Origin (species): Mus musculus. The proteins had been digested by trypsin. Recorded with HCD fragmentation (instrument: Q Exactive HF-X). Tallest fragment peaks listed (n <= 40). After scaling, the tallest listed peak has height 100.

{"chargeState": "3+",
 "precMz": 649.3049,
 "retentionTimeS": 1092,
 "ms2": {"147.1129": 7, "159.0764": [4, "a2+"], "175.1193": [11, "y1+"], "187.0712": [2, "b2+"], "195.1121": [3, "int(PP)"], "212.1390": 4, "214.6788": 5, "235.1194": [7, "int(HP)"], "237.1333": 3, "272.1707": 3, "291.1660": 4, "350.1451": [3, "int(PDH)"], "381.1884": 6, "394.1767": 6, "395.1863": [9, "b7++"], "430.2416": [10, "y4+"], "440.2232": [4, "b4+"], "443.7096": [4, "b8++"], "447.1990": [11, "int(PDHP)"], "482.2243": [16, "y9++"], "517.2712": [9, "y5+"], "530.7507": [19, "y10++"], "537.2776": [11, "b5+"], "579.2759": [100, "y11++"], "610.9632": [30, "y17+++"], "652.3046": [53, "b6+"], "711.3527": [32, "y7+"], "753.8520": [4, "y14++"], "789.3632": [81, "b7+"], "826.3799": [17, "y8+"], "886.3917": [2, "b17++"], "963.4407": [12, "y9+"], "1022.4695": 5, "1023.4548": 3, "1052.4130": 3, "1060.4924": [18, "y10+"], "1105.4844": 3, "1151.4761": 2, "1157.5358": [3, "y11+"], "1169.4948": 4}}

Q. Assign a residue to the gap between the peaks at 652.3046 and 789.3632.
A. The gap comes to 137.0586. The residue that fits is histidine (H), residue mass 137.0589.

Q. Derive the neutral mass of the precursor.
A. The neutral mass is 1944.893 Da, from (m/z − 1.00728) × 3.

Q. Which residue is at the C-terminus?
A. That is arginine (R).

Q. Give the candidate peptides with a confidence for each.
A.
1. DAPRPDHPPHDGHSPASR - almost certain, 99%